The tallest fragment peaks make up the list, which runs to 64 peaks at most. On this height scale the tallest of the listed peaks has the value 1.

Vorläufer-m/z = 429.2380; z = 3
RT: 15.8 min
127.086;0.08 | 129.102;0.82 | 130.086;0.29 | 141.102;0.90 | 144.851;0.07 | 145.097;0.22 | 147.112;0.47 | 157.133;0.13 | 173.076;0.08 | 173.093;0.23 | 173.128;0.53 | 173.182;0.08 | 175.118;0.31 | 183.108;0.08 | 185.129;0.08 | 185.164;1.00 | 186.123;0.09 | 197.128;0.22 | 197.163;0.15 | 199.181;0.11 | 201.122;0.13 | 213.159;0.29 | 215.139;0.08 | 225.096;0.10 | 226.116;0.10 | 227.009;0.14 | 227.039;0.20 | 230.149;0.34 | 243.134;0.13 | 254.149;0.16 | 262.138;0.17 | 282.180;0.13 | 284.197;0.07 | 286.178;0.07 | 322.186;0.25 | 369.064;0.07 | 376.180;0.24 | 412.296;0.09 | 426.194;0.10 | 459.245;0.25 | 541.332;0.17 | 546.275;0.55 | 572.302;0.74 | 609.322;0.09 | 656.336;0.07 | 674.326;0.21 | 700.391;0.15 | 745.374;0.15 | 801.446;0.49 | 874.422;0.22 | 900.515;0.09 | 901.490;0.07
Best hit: [+57.0215]-KLLEAQSHFR (prob. 40%) or K[+57.0215]LLEAQSHFR (prob. 30%)
Peak identities, assuming the first: 141.102 (b(2)-H2O 2+), 175.118 (y(1)), 186.123 (b(1)), 282.180 (b(2)-NH3), 322.186 (y(2)), 412.296 (b(3)), 459.245 (y(3)), 541.332 (b(4)), 546.275 (y(4)), 674.326 (y(5)), 745.374 (y(6)), 874.422 (y(7))

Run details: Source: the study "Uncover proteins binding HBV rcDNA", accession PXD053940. The sample was obtained from Homo sapiens. For digestion, trypsin was used. Fragmentation was carried out by HCD, with Orbitrap Exploris 480 as the instrument.